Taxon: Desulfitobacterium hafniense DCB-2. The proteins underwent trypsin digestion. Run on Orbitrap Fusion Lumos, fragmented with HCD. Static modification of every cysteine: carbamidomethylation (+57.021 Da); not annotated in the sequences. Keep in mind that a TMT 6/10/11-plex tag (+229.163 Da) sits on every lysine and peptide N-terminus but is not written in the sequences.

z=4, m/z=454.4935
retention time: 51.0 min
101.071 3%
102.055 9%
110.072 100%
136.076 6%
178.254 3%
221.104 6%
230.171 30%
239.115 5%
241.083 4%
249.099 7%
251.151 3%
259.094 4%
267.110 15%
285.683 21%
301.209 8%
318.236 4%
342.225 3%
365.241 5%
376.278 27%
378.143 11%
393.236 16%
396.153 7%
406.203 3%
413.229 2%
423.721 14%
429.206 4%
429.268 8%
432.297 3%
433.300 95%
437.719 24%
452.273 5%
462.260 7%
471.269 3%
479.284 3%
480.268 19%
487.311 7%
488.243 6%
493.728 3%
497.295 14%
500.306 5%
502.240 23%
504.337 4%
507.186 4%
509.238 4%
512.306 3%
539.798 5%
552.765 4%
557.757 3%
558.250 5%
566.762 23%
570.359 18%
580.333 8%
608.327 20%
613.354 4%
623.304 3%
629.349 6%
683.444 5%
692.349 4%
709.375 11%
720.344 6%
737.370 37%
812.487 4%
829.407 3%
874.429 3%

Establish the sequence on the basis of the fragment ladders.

At charge 4+, a precursor m/z of 454.4935 gives a neutral mass of 1813.945 Da.

y-ion ladder, read starting at the C-terminus, from H2O plus a proton (19.018):
y1 376.278: +357.260 = K(+229.16)
y2 433.300: +57.022 = G
y3 570.359: +137.059 = H
y4 683.444: +113.085 = L/I
y5 812.487: +129.043 = E
From the final y ion to the whole peptide (MH+): 1002.47 = an unread stretch

b series | from N-terminus | start H+ (1.007):
b1 393.236: +392.229 = Y with the terminal +229.16
b2 480.268: +87.032 = S
b3 608.327: +128.059 = Q
b4 737.370: +129.043 = E
b5 874.429: +137.059 = H

The complement of y 812.487 lies 129.04 from b 874.429: E

Calculated mass 1813.936 Da; matched peptide YSQEHEELHGK. These steps cannot tell L from I.

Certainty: 0.99
Annotation: Q immonium 101.071, E immonium 102.055, H immonium 110.072, Y immonium 136.076, tag ion 230.171, internal EH-28 239.115, internal EE-18 241.083, internal EH-18 249.099, internal LH 251.151, internal EE 259.094, internal EH 267.110, y_3^2 285.683, y_4^2 342.225, a_1 365.241, y_1 376.278, internal EHE-18 378.143, b_1 393.236, internal EHE 396.153, b_5-17^2 429.206, y_2 433.300, b_5^2 437.719, a_2 452.273, b_2-18 462.260, y_6^2 471.269, b_2 480.268, b_6-17^2 493.728, b_6^2 502.240, internal HEEL 509.238, y_7^2 539.798, b_7-18^2 557.757, b_7-17^2 558.250, b_7^2 566.762, y_3 570.359, a_3 580.333, b_3 608.327, b_8^2 623.304, y_4 683.444, a_4 709.375, b_10^2 720.344, b_4 737.370, y_5 812.487, b_5 874.429